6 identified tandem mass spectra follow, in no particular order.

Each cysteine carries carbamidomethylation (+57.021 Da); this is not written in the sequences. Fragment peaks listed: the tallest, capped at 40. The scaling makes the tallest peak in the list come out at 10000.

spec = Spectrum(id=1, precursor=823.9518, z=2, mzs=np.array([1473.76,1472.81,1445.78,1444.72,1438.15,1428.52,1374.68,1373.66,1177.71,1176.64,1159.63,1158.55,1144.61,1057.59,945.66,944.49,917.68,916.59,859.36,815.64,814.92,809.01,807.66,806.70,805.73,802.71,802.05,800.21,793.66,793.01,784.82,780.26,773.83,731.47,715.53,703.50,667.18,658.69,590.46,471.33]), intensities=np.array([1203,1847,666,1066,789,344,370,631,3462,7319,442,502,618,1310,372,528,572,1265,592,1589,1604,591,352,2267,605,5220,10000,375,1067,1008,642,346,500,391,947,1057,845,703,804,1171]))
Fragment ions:
590.46,y6
703.50,y7
802.71,y8
916.59,y10
1176.64,y12
667.18,y13++
471.33,b4
731.47,b6
944.49,b9
1057.59,b10
1144.61,b11
1373.66,b14
1472.81,b15
1158.55,y12-H2O
1444.72,a15
814.92,prec-H2O++
917.68,y10 13C
945.66,b9 13C
1177.71,y12 13C
1374.68,b14 13C
1473.76,b15 13C
Proposed sequence: TVNRPYGGVLSGTAVR [99%]
Elemental formula: C71H119N23O22
Calculated mass: 1645.8900 Da
Precursor mass error: -0.6 ppm
Share of listed intensity explained: 57%

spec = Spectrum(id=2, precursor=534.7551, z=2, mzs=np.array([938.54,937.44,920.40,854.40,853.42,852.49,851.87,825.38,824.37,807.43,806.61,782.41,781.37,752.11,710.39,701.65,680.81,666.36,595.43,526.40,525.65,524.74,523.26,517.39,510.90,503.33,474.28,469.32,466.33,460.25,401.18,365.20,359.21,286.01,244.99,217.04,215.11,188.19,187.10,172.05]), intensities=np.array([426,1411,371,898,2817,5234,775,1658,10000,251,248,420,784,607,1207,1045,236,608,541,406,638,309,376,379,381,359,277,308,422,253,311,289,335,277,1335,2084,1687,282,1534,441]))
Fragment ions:
365.20,y3
466.33,y4
595.43,y5
710.39,y6
824.37,y7
937.44,y8
469.32,y8++
244.99,b2
359.21,b3
474.28,b4
807.43,y7-NH3
920.40,y8-NH3
217.04,a2
825.38,y7 13C
938.54,y8 13C
Proposed sequence: MLNDETFAK [99%]
Elemental formula: C46H73N11O16S
Calculated mass: 1067.4957 Da
Precursor mass error: -0.1 ppm
Share of listed intensity explained: 50%

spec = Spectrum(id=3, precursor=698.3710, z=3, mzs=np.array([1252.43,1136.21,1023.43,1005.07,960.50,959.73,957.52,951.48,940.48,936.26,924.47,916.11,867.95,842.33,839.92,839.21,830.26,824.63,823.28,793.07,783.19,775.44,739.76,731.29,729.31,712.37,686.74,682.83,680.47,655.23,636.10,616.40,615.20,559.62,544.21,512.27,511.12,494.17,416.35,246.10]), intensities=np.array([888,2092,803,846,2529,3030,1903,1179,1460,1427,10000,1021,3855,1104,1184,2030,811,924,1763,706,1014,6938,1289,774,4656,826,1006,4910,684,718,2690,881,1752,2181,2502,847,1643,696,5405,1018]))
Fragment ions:
246.10,y2
416.35,y4
544.21,y5
615.20,y6
729.31,y7
842.33,y8
957.52,y9
636.10,y12++
511.12,b5
823.28,b8
936.26,b9
1023.43,b10
682.83,b13++
739.76,b14++
775.44,b15++
839.21,b16++
867.95,b17++
924.47,b18++
959.73,b19++
712.37,y7-NH3
940.48,y9-NH3
494.17,b5-NH3
559.62,b11-H2O++
830.26,b16-H2O++
Proposed sequence: IGPNEPSQLSIDLNAQGLAR [99%]
Elemental formula: C89H149N27O31
Calculated mass: 2092.0913 Da
Precursor mass error: -0.1 ppm
Share of listed intensity explained: 79%

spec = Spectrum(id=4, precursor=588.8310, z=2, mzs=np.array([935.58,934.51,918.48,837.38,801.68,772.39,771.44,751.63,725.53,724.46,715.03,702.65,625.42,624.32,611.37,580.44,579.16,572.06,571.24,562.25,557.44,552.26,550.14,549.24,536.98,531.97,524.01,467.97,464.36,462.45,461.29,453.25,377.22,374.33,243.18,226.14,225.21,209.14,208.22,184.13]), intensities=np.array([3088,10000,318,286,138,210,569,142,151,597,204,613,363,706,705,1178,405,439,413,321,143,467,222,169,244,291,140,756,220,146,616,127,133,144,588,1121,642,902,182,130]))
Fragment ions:
377.22,y3
464.36,y4
611.37,y5
724.46,y6
837.38,y7
934.51,y8
467.97,y8++
531.97,y9++
243.18,b2
225.21,b2-H2O
226.14,b2-NH3
725.53,y6 13C
935.58,y8 13C
Proposed sequence: NKPIIFSMAR [99%]
Elemental formula: C53H89N15O13S
Calculated mass: 1175.6485 Da
Precursor mass error: -0.9 ppm
Share of listed intensity explained: 66%

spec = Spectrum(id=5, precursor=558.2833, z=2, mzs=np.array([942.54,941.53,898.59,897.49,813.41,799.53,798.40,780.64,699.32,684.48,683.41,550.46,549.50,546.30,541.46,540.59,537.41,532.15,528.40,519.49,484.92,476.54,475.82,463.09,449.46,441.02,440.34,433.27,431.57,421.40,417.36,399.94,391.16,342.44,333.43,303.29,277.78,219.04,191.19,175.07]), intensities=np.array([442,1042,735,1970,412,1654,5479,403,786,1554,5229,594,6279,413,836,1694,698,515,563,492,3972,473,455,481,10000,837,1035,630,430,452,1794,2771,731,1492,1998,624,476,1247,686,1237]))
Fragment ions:
175.07,y1
303.29,y2
417.36,y3
277.78,y4++
683.41,y5
342.44,y5++
798.40,y6
399.94,y6++
897.49,y7
449.46,y7++
484.92,y8++
219.04,b2
433.27,b4
699.32,b6
813.41,b7
941.53,b8
537.41,y4-NH3
333.43,y5-H2O++
440.34,y7-H2O++
475.82,y8-H2O++
191.19,a2
549.50,prec-H2O++
684.48,y5 13C
799.53,y6 13C
898.59,y7 13C
942.54,b8 13C
Proposed sequence: FAVDEHNKR [99%]
Elemental formula: C48H74N16O15
Calculated mass: 1114.5520 Da
Precursor mass error: +0.1 ppm
Share of listed intensity explained: 86%

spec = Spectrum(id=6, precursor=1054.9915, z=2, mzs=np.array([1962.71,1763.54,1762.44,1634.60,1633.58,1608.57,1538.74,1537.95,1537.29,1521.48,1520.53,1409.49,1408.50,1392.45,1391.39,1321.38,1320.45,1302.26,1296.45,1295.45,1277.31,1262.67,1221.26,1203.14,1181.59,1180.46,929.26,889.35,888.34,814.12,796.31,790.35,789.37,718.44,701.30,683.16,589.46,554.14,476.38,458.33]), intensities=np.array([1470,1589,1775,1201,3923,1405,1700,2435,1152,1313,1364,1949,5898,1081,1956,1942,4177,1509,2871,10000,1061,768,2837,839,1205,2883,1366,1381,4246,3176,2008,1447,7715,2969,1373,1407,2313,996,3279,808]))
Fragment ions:
476.38,y4
589.46,y5
718.44,y6
789.37,y7
888.34,y8
1180.46,y10
1295.45,y11
1408.50,y12
1608.57,y14
814.12,b7
929.26,b8
1221.26,b10
1320.45,b11
1391.39,b12
1520.53,b13
1633.58,b14
1762.44,b15
1962.71,b17
1277.31,y11-H2O
554.14,b5-H2O
683.16,b6-H2O
796.31,b7-H2O
1302.26,b11-H2O
701.30,b6 or y6-NH3
790.35,y7 13C
889.35,y8 13C
1181.59,y10 13C
1296.45,y11 13C
1321.38,b11 13C
1392.45,b12 13C
1409.49,y12 13C
1521.48,b13 13C
1634.60,b14 13C
1763.54,b15 13C
Proposed sequence: ELEEAEIDEYVAEIEAEK [99%]
Elemental formula: C91H141N19O38
Calculated mass: 2107.9685 Da
Precursor mass error: -0.0 ppm
Share of listed intensity explained: 92%
From protein: Proteasome subunit alpha type-7-A (Os08g0548900, Q6YT00)
Protein positions: 218-235

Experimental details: Organism of origin: Oryza sativa. The digesting enzyme was trypsin. MS instrument: LTQ Orbitrap. Low-resolution MS/MS; allow 0.5 m/z on fragment masses.